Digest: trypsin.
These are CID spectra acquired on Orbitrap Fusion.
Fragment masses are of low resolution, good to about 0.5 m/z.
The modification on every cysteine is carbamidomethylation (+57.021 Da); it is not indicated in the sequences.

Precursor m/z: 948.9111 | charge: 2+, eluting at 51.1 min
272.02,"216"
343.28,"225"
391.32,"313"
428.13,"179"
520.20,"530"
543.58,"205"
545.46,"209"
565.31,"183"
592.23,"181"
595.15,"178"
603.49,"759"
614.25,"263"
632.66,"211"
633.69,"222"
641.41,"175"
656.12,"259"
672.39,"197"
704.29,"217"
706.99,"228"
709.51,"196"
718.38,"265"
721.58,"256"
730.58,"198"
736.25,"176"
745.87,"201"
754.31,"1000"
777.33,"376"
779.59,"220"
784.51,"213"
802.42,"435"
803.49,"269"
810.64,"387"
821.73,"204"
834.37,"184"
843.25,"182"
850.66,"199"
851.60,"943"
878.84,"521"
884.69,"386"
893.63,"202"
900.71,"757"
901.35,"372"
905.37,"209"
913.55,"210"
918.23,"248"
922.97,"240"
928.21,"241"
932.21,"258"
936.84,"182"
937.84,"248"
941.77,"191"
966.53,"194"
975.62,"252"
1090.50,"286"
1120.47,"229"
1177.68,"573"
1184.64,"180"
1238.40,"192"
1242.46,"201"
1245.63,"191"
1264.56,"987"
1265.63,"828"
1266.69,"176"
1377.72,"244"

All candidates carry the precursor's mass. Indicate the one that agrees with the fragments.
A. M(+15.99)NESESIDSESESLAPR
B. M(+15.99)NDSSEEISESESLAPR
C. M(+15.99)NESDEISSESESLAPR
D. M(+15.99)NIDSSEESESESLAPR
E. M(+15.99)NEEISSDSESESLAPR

M(+15.99)NEEISSDSESESLAPR, labeled E. The b and y ions that match come to 9 for A, 5 for B, 7 for C, 6 for D and 15 for E.

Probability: 99%
Peak identities:
754.31  y14²⁺
1264.56  y12
1265.63  y12+i
1177.68  y11
520.20  b4
391.32  b3
1090.50  y10
975.62  y9
1377.72  y13
1120.47  b10-H2O
343.28  y3
272.02  y2
905.37  b8-NH3
543.58  y5
672.39  y6